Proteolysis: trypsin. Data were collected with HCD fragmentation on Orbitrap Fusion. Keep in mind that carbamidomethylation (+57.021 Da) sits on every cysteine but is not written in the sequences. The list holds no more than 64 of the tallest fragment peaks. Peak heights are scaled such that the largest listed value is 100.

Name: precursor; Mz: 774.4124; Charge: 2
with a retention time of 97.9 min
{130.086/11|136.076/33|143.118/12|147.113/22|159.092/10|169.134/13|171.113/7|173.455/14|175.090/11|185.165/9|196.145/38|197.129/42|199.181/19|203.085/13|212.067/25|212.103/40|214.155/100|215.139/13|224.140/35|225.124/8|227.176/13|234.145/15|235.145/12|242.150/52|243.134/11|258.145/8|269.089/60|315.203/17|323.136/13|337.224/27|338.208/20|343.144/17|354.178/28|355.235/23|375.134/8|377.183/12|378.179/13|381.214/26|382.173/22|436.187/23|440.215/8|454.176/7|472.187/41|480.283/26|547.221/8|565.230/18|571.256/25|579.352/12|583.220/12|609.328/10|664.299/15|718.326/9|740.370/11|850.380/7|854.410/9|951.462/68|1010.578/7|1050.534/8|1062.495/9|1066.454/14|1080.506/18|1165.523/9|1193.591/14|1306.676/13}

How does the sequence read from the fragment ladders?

The precursor, m/z 774.4124 with charge state 2+, has neutral mass 1546.810 Da.

The y ions, taken from the C-terminus, build up from water plus a proton (19.018):
y1 147.113: +128.095 = K
y2 234.145: +87.032 = S
y3 381.214: +147.069 = F
y4 480.283: +99.069 = V
y5 609.328: +129.045 = E
y6 740.370: +131.042 = M
y7 854.410: +114.040 = N
y8 951.462: +97.052 = P
y9 1080.506: +129.044 = E
y10 1193.591: +113.085 = L/I
y11 1306.676: +113.085 = L/I
The whole peptide (MH+) lies 241.14 above the last y ion, matching possibly L/I + Q

b ladder from the N-terminus, baseline proton = 1.007:
b2 242.150: +241.143 = possibly L/I + Q
b3 355.235: +113.085 = L/I

What the steps support is {241.143}LLEPNMEVFSK; they leave the rest open. Each L may be isoleucine.

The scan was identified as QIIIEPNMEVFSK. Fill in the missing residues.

241.143 = QI (calculated 241.143)
The peptide's calculated mass is 1546.807 Da.

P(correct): 0.99
Assigned peaks: a2 at 214.155 | y8 at 951.462 | b2 at 242.150 | int EPNM at 472.187 | int PN at 212.103 | b2-H2O at 224.140 | b3-H2O at 337.224 | y3 at 381.214 | y4 at 480.283 | int PNMEV at 571.256 | b3 at 355.235 | y1 at 147.113 | b3-NH3 at 338.208 | int II-CO at 199.181 | y9 at 1080.506 | int PNM at 343.144 | y2 at 234.145 | y10 at 1193.591 | y11 at 1306.676 | int IE-CO at 215.139 | int II at 227.176 | b5-H2O at 579.352 | y6 at 740.370 | y1-NH3 at 130.086 | int IE at 243.134 | y5 at 609.328 | y9-H2O at 1062.495 | int PNMEVF at 718.326 | y7 at 854.410 | b2-NH3 at 225.124 | b9-H2O at 1050.534 | int NME at 375.134